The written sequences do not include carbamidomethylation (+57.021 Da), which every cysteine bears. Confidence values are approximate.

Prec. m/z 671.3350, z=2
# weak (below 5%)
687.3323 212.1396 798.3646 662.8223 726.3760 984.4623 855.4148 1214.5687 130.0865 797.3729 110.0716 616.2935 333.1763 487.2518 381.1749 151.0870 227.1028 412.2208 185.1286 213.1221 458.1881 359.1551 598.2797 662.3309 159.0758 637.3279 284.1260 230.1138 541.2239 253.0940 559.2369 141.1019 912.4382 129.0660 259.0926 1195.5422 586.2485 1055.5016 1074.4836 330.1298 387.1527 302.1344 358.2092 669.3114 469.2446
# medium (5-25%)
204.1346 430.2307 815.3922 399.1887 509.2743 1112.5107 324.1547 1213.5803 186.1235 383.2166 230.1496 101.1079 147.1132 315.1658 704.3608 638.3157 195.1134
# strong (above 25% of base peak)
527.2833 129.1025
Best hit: KTGAEEAQPPEGK
How sure: 99%
Mods: none | Calculated monoisotopic mass: 1340.6572 Da | Explained intensity: 92% | Organism: Felis catus | Residues whose order the peaks leave open: none
Ions assigned:
m/z 147.1132: y1
m/z 204.1346: y2
m/z 333.1763: y3
m/z 430.2307: y4
m/z 527.2833: y5
m/z 726.3760: y7
m/z 855.4148: y8
m/z 984.4623: y9
m/z 1055.5016: y10
m/z 1112.5107: y11
m/z 1213.5803: y12
m/z 230.1496: b2
m/z 358.2092: b4
m/z 487.2518: b5
m/z 616.2935: b6
m/z 687.3323: b7
m/z 815.3922: b8
m/z 912.4382: b9
m/z 598.2797: b12^2
m/z 129.1025: y1-H2O
m/z 130.0865: y1-NH3
m/z 186.1235: y2-H2O
m/z 315.1658: y3-H2O
m/z 412.2208: y4-H2O
m/z 509.2743: y5-H2O
m/z 637.3279: y6-H2O
m/z 638.3157: y6-NH3
m/z 212.1396: b2-H2O
m/z 213.1221: b2-NH3
m/z 469.2446: b5-H2O
m/z 669.3114: b7-H2O
m/z 797.3729: b8-H2O
m/z 798.3646: b8-NH3
m/z 399.1887: b8-H2O^2
m/z 101.1079: a1
m/z 662.3309: parent-H2O^2
m/z 662.8223: parent-NH3^2
m/z 129.0660: GA internal
m/z 159.0758: TG internal
m/z 195.1134: PP internal
m/z 227.1028: PE internal
m/z 230.1138: TGA internal
m/z 259.0926: EE internal
m/z 284.1260: PEG internal
m/z 324.1547: PPE internal
m/z 330.1298: AEE internal
m/z 359.1551: TGAE internal
m/z 381.1749: PPEG internal
m/z 387.1527: GAEE internal
m/z 458.1881: EEAQ internal

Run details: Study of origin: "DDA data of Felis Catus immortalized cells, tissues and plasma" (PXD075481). The sample comes from Felis catus. Proteolysis: trypsin. MS/MS on Q Exactive HF, fragmentation by HCD.